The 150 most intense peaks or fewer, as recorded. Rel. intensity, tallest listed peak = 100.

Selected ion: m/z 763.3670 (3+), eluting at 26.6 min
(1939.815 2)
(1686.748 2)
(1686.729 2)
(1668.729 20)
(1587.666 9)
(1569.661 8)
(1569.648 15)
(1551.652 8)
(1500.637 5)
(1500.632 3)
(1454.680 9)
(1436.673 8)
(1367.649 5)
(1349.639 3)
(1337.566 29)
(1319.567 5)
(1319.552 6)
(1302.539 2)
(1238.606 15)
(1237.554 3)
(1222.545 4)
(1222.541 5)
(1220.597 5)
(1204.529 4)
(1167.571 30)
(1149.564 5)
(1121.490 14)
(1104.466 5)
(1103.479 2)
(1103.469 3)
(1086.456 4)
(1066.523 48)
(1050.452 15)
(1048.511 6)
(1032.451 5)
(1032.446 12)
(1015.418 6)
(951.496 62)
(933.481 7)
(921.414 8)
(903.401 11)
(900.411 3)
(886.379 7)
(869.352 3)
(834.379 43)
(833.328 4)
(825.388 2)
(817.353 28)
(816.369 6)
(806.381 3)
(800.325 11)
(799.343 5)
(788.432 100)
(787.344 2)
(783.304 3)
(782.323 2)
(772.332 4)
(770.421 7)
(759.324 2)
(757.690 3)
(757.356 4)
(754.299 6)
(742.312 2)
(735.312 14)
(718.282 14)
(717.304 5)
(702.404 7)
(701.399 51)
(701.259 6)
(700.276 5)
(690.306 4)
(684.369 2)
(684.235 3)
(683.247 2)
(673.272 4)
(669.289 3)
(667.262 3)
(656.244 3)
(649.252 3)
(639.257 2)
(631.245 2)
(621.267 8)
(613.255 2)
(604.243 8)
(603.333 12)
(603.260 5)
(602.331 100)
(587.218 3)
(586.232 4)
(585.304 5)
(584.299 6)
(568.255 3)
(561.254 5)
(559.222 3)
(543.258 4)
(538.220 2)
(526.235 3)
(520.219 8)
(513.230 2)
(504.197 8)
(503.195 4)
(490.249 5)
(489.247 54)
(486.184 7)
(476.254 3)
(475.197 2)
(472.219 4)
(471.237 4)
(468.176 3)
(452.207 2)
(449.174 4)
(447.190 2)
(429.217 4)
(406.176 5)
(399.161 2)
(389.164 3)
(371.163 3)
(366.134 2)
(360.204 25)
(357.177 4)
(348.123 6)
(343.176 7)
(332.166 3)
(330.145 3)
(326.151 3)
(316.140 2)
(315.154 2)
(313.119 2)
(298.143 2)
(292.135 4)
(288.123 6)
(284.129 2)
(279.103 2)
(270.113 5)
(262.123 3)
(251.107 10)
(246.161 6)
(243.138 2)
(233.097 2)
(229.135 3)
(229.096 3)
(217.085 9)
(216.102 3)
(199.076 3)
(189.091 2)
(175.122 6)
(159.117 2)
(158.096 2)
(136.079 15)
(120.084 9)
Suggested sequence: SGFNNTNVSEATDYSVLENAR (99%)
Modifications: none; Chemical formula: C95H146N28O38; Theoretical neutral mass: 2287.0353 Da; Mass error: +19.2 ppm; Matched intensity: 80%; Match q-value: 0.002; Source protein: SprA (sprA, Q5I6C7); Protein positions: 412-432; Protein's organism: Flavobacterium johnsoniae; Precursor neutral mass: 2287.079 Da
Assignments: 120.084 (immonium F), 136.079 (immonium Y), 158.096 (y1-17), 175.122 (y1), 189.091 (int SE-28), 199.076 (int SE-18), 216.102 (int NT), 217.085 (int SE), 229.096 (int NN), 229.135 (y2-17), 233.097 (int YS-18), 243.138 (int LE), 246.161 (y2), 251.107 (int YS), 262.123 (int FN), 270.113 (int SEA-18), 279.103 (int DY), 288.123 (int SEA), 292.135 (b3), 330.145 (int NNT), 343.176 (y3-17), 348.123 (int DYS-18), 357.177 (int LEN), 360.204 (y3), 366.134 (int DYS), 389.164 (int SEAT), 406.176 (b4), 429.217 (int NTNV), 471.237 (y4-18), 472.219 (y4-17), 476.254 (y8^2), 489.247 (y4), 490.249 (y4 M+1), 503.195 (b5-17), 520.219 (b5), 602.331 (y5), 603.260 (b6-18), 603.333 (y5 M+1), 604.243 (b6-17), 621.267 (b6), 684.369 (y6-17), 701.399 (y6), 702.404 (y6 M+1), 717.304 (b7-18), 718.282 (b7-17), 735.312 (b7), 757.356 (precursor-18^3), 757.690 (precursor-18^3 M+1), 770.421 (y7-18), 788.432 (y7), 806.381 (a8), 816.369 (b8-18), 817.353 (b8-17), 825.388 (y15-18^2), 834.379 (b8), 903.401 (b9-18), 921.414 (b9), 933.481 (y8-18), 951.496 (y8), 1032.446 (b10-18), 1048.511 (y9-18), 1050.452 (b10), 1066.523 (y9), 1103.479 (b11-18), 1104.466 (b11-17), 1121.490 (b11), 1149.564 (y10-18), 1167.571 (y10), 1204.529 (b12-18), 1220.597 (y11-18), 1222.541 (b12), 1238.606 (y11), 1319.552 (b13-18), 1337.566 (b13), 1349.639 (y12-18), 1367.649 (y12), 1436.673 (y13-18), 1454.680 (y13), 1500.632 (b14), 1569.648 (b15-18), 1587.666 (b15), 1668.729 (b16-18), 1686.729 (b16)

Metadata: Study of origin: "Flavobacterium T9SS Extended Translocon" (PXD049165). The sample is from Flavobacterium johnsoniae UW101. Conditions of this sample: strain: UW101. The sample was digested using trypsin. The experiment used TripleTOF 5600 as its mass spectrometer.